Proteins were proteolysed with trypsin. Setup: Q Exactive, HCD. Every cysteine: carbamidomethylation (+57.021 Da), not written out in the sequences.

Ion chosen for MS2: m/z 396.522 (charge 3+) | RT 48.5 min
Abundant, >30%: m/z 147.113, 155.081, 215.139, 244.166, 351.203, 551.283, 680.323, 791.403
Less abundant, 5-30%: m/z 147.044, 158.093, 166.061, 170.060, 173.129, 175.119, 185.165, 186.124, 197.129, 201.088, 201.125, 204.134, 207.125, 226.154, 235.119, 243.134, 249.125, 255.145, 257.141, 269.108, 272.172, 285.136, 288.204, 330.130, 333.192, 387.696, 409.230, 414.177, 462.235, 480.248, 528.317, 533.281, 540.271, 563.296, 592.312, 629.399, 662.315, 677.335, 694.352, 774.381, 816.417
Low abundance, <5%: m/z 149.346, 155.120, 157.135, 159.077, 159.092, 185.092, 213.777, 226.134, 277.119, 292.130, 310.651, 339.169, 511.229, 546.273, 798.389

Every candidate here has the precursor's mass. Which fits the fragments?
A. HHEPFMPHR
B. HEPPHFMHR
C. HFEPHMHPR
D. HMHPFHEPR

Option C, HFEPHMHPR.

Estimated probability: 99%
Ion assignments:
- y1, 175.119
- y2, 272.172
- y3, 409.230
- y4, 540.271
- y5, 677.335
- y5++, 339.169
- y6, 774.381
- y6++, 387.696
- b2, 285.136
- b3, 414.177
- b4, 511.229
- y1-NH3, 158.093
- y2-NH3, 255.145
- a2, 257.141